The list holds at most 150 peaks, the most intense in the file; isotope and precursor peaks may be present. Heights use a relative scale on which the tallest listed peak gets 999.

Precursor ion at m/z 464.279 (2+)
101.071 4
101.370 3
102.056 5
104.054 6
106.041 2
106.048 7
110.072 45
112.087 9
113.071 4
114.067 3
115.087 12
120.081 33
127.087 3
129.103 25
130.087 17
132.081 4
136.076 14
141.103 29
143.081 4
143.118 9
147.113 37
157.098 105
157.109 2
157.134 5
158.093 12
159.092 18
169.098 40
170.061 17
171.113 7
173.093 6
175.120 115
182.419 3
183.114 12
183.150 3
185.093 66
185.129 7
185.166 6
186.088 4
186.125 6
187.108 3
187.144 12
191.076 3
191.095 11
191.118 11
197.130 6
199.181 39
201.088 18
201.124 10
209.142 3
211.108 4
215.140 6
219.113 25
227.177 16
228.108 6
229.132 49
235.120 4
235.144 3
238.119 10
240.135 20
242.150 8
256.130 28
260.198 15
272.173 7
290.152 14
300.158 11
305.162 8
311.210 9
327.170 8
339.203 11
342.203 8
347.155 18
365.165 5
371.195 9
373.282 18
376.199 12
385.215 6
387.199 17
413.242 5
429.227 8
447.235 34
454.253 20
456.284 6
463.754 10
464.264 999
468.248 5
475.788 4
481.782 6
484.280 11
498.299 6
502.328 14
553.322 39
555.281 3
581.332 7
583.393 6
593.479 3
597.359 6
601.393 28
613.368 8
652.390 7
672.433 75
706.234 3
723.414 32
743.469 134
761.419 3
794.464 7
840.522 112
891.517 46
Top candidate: SPAAVELLK
Match probability: 0.99
Calculated monoisotopic mass: 926.5437 Da
Explained intensity: 28%
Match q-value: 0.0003
Protein match: NB-ARC domain protein (SRIMR7_12925, A0ABY3YYC4)
Location: 420-428
Measured neutral mass: 926.543 Da
Ion assignments: [(147.113, "y1"), (260.198, "y2"), (373.282, "y3"), (502.328, "y4"), (601.393, "y5"), (672.433, "y6"), (743.469, "y7"), (840.522, "y8"), (185.093, "b2"), (256.130, "b3"), (327.170, "b4"), (555.281, "b6"), (129.103, "y1-H2O"), (130.087, "y1-NH3"), (238.119, "b3-H2O"), (157.098, "a2"), (240.135, "int PAA"), (242.150, "int AAV"), (300.158, "int AVE"), (339.203, "int PAAV"), (342.203, "int VEL"), (371.195, "int AAVE"), (413.242, "int AVEL"), (468.248, "int PAAVE"), (581.332, "int PAAVEL"), (102.056, "imm E")]

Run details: The sample material stems from Streptomyces rimosus subsp. rimosus. Recorded for this sample: material: cells. The proteins were cleaved with trypsin. The spectra were recorded on Q Exactive HF. Where isotope peaks gave a fragment's charge, it was converted to its singly charged m/z.